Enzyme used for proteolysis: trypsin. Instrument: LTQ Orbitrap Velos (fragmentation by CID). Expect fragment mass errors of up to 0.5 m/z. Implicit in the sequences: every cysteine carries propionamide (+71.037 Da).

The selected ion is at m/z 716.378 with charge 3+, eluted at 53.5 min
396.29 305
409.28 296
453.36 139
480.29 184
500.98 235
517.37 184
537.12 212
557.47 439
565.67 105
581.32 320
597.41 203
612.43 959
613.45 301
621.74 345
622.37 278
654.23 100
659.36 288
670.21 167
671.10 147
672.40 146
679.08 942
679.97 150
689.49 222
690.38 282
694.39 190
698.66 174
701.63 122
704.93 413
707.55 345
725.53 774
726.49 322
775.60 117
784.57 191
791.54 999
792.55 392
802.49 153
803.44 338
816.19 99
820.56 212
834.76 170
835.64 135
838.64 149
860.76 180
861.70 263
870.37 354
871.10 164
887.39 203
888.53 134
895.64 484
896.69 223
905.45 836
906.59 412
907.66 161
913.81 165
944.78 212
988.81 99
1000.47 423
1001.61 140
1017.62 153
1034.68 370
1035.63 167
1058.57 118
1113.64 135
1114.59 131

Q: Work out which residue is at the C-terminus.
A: It is arginine (R).

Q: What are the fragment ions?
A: {"396.29": "y7++", "409.28": "y3+", "480.29": "y4+", "500.98": "b10++", "517.37": "b5+", "557.47": "b11++", "581.32": "y5+", "597.41": "b6-NH3+", "621.74": "b12++", "679.08": "b13++", "694.39": "y6+", "791.54": "y7+", "792.55": "y7+ iso1", "816.19": "y15++", "834.76": "b16++", "870.37": "b17++ or b9-NH3+", "887.39": "b9+", "888.53": "b9+ iso1", "905.45": "y8+", "906.59": "y8+ iso1", "913.81": "b18++", "1000.47": "b10+", "1001.61": "b10+ iso1", "1034.68": "y9+", "1035.63": "y9+ iso1", "1113.64": "b11+"}

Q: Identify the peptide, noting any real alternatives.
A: GLM[+15.9949]AKPSGEIIENPITASFR
Match probability: 99%

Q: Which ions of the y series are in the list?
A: y3, y4, y5, y6, y7, y8, y9 and y15.

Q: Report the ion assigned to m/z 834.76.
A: m/z 834.76 = b16++; the first 16 residues (GLMAKPSGEIIENPIT), charge 2+.

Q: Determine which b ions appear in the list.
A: b5, b9, b10, b11, b12, b13, b16 and b18.